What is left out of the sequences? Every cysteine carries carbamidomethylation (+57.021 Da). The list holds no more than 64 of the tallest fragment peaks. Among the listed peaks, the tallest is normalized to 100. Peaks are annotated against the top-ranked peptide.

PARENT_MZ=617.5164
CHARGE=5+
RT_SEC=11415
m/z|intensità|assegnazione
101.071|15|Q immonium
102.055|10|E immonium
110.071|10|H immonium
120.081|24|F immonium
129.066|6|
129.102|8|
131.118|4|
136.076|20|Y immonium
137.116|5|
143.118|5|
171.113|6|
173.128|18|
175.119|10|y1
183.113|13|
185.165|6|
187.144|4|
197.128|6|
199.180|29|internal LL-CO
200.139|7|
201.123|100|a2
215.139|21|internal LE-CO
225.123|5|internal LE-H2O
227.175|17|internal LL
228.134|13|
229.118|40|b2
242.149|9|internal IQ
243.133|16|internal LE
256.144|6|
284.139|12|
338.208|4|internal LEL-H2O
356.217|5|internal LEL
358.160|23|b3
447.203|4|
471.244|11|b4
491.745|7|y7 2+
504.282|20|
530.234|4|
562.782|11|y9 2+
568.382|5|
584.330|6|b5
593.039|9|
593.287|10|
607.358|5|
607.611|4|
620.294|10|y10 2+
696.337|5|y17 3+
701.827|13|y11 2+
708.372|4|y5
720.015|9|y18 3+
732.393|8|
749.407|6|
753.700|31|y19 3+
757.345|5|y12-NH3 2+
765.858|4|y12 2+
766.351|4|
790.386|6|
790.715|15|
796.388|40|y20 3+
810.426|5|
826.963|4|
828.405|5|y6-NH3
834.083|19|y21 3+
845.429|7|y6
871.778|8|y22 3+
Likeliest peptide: DLELLIQTATRDLAQYDAAHHEEFKR
Match probability: 0.99
Mods: none | Backbone bonds with an ion: 16 of 25 | Taxon: Homo sapiens | Observed mass: 3082.546 Da | Order not fixed by the main ion series: D1-L2, T10-A14, E22-K25

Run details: Sample: Homo sapiens. Conditions of this sample: material: prostate tissue (FFPE radical prostatectomy); extract: whole cell protein extract, SAX fractionated; method: Super-SILAC spike-in reference, Q Exactive. Proteins were proteolysed with trypsin. Precursors were fragmented using HCD.